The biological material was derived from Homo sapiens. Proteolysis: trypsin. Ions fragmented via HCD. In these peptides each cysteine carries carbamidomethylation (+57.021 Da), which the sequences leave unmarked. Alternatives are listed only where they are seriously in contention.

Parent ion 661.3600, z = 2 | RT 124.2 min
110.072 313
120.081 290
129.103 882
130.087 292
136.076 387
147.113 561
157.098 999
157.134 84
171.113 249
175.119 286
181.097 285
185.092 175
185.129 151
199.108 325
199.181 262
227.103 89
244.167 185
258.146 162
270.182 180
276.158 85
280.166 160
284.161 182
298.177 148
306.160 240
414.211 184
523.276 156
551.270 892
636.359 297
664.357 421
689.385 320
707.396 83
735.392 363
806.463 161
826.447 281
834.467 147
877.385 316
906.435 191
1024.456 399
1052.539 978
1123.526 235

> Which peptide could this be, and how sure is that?
* (+43.01)-LLPEHAQTLEK: confident, 99%

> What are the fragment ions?
- y1, 147.113
- y2, 276.158
- y6, 689.385
- y7, 826.447
- y9, 1052.539
- b1, 157.098
- b2, 270.182
- y1-NH3, 130.087
- y2-H2O, 258.146
- a1, 129.103
- internal-PE-CO, 199.108
- internal-PE, 227.103
- Imm-H, 110.072

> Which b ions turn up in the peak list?
b1 and b2.

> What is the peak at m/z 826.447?
That peak, m/z 826.447, is y7: the last 7 residues (HAQTLEK), charge 1+.

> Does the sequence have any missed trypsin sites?
No missed cleavages.

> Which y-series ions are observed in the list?
y1, y2, y6, y7 and y9.